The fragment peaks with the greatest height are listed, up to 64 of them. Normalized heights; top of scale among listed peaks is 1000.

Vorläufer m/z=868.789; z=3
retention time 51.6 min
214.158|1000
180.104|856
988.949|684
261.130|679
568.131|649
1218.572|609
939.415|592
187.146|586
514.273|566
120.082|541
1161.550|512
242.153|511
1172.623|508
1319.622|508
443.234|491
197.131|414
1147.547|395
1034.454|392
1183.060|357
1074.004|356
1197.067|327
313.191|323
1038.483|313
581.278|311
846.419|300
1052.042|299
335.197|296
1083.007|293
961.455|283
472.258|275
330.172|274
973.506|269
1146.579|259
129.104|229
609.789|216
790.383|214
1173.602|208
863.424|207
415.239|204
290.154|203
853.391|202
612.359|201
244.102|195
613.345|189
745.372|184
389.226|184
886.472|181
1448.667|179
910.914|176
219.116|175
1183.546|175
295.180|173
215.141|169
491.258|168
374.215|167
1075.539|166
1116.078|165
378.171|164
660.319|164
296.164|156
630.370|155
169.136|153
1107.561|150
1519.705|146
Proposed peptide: LM(ox)LQNSQLSADKIAEVTNEVEQK [60%]
Peak labels: 129.104 = y1-H2O, 197.131 = b2-CH4SO, 261.130 = b2, 374.215 = b3, 1052.042 = y19++, 1075.539 = y9, 1107.561 = y20-NH3++, 1116.078 = y20++, 1146.579 = y10, 1172.623 = y21++
Looks chimeric with: QIAFAVVGDGEAETGPSMTSWHSTK (3+), giving 242.153 = b2, 313.191 = b3, 335.197 = y3, 472.258 = y4, 630.370 = b6, 745.372 = y6, 846.419 = y7, 1161.550 = y10, 1218.572 = y11, 1319.622 = y12, 1448.667 = y13, 1519.705 = y14

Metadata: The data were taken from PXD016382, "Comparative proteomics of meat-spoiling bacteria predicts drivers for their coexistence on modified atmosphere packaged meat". Recorded for this sample: material: bacterial cells; medium: meat simulation medium; time: exponential growth phase. Protease used: trypsin. Mass spectrometer: Q Exactive HF-X. Fragmentation method: HCD.